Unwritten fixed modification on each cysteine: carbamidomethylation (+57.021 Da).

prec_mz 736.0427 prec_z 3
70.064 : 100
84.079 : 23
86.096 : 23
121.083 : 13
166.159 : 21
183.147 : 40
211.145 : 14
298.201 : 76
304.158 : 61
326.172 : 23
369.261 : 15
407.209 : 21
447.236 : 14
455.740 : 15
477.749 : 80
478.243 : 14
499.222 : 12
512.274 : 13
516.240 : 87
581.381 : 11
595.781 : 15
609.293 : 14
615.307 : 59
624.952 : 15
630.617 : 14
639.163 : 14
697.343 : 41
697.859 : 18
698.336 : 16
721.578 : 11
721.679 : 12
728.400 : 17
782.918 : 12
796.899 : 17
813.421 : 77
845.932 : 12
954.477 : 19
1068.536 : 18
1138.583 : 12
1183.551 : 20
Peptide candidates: {"RVLDGSGQPIDGGPEIVPDER": "99%"}
Modified residues: none; Elemental formula: C93H152N28O34; Theoretical neutral mass: 2205.1026 Da; Error: +1.7 ppm; Matched intensity: 72%; Bonds covered: 10 of 20; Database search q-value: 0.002; Source protein: A-type ATP synthase subunit B (atpB, I3R1D2); Location: 86-106; Precursor neutral mass: 2205.106 Da; Cleavage: one end was not made by the enzyme; Order not shown by the fragments: R1-L3, D4-Q8, P14-E15, P18-D19, E20-R21
Labelled peaks: 304.16 y2; 516.24 y4; 615.31 y5; 728.40 y6; 954.48 y8; 477.75 y8^2+; 1068.54 y10; 1183.55 y11; 697.34 y13^2+; 369.26 b3; 813.42 b8; 407.21 b8^2+; 455.74 b9^2+; 512.27 b10^2+; 1138.58 b11; 845.93 b17^2+; 499.22 y4-NH3; 447.24 b9-NH3^2+; 183.15 internal-PI-CO; 211.15 internal-PI; 326.17 internal-PID; 70.06 immonium P; 86.10 immonium L/I

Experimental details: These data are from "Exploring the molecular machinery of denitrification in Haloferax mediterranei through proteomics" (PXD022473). The sample was sourced from Haloferax mediterranei ATCC 33500. Membrane pellet solubilised with Triton X-100, enriched by DEAE-Sepharose then Q-Sepharose; TCA precipitation, reduction, alkylation, trypsin in-solution digestion, C18 desalting; Agilent 1290 LC with AdvanceBio peptide mapping column, 6550 QTOF, positive ESI, Auto MS/MS top 20. Sample details: strain: R-4 (ATCC 33500); material: membrane fraction (detergent micelles); genotype: wild type; treatment: anaerobic with 50 mM nitrate (denitrifying); time: 6 days anaerobic incubation; medium: 20% salt water with 0.5% yeast extract; extract: Triton X-100 solubilised membrane proteins; method: reversed-phase peptide LC, positive ESI QTOF, Auto MS/MS. Cleavage enzyme: trypsin. Spectra were acquired by CID fragmentation.